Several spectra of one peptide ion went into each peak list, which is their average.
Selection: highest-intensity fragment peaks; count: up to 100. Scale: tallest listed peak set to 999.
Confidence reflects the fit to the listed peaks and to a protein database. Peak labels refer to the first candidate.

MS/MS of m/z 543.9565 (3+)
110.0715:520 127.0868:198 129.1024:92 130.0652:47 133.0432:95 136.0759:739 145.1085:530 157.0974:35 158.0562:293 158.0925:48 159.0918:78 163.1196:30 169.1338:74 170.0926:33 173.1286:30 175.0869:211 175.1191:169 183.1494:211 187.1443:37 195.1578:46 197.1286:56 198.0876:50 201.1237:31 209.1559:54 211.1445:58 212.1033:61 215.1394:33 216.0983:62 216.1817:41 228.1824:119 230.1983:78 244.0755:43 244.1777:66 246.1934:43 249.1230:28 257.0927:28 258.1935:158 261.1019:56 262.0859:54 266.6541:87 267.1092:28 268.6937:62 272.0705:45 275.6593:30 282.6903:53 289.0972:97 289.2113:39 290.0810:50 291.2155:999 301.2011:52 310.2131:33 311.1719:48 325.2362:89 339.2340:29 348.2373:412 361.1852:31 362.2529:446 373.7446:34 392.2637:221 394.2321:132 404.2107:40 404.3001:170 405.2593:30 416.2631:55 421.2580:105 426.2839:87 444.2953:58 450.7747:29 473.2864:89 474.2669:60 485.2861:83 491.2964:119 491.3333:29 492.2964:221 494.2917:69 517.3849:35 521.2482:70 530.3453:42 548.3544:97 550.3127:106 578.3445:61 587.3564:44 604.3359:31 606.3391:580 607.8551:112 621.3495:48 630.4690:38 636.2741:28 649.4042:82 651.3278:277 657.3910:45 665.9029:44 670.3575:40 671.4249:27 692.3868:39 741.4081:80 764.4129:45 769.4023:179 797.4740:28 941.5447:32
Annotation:
* 291.2155 = y1 +K(itraq4)
* 362.2529 = y2 +A
* 491.2964 = y3 +E
* 651.3278 = y4 +C(cam)
* 764.4129 = y5 +I
* 258.1935 = b1 +(itraq4)-L
* 421.2580 = b2 +Y
* 492.2964 = b3 +A
* 606.3391 = b4 +N
* 769.4023 = b5 +Y
* 473.2864 = y3-H2O
* 230.1983 = a1
* 578.3445 = a4
* 741.4081 = a5
* 133.0432 = imm(C(cam))
* 136.0759 = imm(Y)
* 145.1085 = tag ion
ID: (itraq4)-LYANYPIC(cam)EAK(itraq4) 99%
PTMs: an iTRAQ 4-plex tag on the N-terminus, carbamidomethylation on C8 and an iTRAQ 4-plex tag on K11; Intensity explained: 43%; Order not shown by the fragments: none

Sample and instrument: Sample from Plasmodium falciparum. These are HCD spectra.